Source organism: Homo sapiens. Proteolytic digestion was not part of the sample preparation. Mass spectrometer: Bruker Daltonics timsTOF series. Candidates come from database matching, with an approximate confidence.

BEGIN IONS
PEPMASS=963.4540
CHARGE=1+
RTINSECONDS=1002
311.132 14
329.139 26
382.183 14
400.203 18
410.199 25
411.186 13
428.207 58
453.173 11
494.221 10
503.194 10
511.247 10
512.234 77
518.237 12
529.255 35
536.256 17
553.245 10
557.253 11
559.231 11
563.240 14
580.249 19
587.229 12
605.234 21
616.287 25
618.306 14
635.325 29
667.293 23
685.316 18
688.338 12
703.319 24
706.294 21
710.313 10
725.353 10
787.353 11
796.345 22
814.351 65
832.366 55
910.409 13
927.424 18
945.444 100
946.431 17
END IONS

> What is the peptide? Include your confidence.
QEAVTSSEL (confidence 0.99)

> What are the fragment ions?
- 536.256: y5
- 635.325: y6
- 329.139: b3
- 428.207: b4
- 529.255: b5
- 616.287: b6
- 703.319: b7
- 832.366: b8
- 518.237: y5-H2O
- 688.338: y7-H2O
- 410.199: b4-H2O
- 411.186: b4-NH3
- 511.247: b5-H2O
- 512.234: b5-NH3
- 685.316: b7-H2O
- 814.351: b8-H2O
- 945.444: parent-H2O
- 946.431: parent-NH3